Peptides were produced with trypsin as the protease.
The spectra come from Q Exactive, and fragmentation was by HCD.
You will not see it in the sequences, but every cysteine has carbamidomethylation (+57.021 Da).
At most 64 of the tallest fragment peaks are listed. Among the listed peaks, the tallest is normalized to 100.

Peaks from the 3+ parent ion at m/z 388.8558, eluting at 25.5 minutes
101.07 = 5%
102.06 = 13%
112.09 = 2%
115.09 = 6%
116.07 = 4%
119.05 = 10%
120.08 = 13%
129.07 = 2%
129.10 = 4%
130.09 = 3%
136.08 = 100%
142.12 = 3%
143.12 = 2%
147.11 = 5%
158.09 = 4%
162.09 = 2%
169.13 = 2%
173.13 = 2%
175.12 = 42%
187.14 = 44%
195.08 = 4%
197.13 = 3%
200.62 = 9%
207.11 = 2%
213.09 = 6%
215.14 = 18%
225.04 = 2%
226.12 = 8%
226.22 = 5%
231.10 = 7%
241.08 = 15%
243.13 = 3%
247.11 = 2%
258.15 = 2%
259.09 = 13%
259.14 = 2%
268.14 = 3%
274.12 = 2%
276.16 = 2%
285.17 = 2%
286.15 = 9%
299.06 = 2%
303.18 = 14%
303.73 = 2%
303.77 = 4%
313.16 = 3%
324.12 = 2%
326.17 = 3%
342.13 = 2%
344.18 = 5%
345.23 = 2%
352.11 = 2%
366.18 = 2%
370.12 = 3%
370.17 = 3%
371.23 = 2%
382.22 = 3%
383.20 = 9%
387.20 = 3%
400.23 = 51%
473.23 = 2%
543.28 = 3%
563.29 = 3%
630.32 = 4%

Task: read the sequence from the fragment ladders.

The precursor ion at m/z 388.8558 carries charge 3+, so its neutral mass is 1163.546 Da.

y series from the C-terminal end, starting value H2O + H+ (19.018):
y1 175.12: +156.10 = R
y2 303.18: +128.06 = Q
y3 400.23: +97.05 = P
y4 563.29: +163.06 = Y
Remainder from the last y ion to MH+: 601.26 = an unresolved gap

In the b series, reading runs from the N-terminus and begins at a proton (1.007):
b2 215.14: +214.13 = a gap, perhaps L/I + T
b3 344.18: +129.04 = E
b4 473.23: +129.05 = E

b 473.23 plus y 563.29 differs from the neutral mass plus two protons by 129.04 = E

Putting the steps together: {214.13}EEEYPQR. This is not a full sequence.

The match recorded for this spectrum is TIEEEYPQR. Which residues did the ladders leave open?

TI accounts for the 214.13 gap (calc. 214.132).
The whole peptide comes to 1163.546 Da, against 1163.546 measured.

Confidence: secure, 99%
What each peak is: immonium Y (136.08), y3 (400.23), a2 (187.14), y1 (175.12), b2 (215.14), int(EE-H2O) (241.08), y2 (303.18), immonium E (102.06), int(EE) (259.09), y3++ (200.62), y2-NH3 (286.15), y3-NH3 (383.20), int(PQ) (226.12), int(EE-CO) (231.10), immonium Q (101.07), b3 (344.18), y1-NH3 (158.09), y4 (563.29), int(IE) (243.13), y3-H2O (382.22), b3-H2O (326.17), b2-H2O (197.13), b4 (473.23), immonium R-NH3 (112.09)